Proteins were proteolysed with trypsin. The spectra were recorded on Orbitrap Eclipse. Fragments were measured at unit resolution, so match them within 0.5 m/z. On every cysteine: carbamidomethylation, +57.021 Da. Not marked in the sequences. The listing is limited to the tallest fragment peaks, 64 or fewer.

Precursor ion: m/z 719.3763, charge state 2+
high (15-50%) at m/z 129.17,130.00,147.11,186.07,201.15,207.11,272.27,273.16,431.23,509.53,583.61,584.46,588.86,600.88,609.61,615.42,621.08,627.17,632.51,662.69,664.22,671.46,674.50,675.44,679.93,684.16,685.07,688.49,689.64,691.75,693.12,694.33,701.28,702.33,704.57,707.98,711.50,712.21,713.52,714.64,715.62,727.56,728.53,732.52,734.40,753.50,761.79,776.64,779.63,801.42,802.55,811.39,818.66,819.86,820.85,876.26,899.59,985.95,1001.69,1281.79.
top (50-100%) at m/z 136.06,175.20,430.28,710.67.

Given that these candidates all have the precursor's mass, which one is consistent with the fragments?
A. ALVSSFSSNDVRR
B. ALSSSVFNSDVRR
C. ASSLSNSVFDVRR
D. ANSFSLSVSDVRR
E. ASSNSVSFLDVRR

D, ANSFSLSVSDVRR. b and y ions that find a matching peak: 6 for A, 7 for B, 4 for C, 10 for D and 4 for E.

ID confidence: confident
Labelled peaks:
m/z 175.20: y1
m/z 430.28: y3
m/z 632.51: y5
m/z 818.66: y7
m/z 583.61: y10++
m/z 627.17: y11++
m/z 684.16: y12++
m/z 186.07: b2
m/z 273.16: b3
m/z 615.42: y5-NH3
m/z 801.42: y7-NH3
m/z 710.67: precursor-H2O++
m/z 431.23: y3 iso1
m/z 802.55: y7-NH3 iso1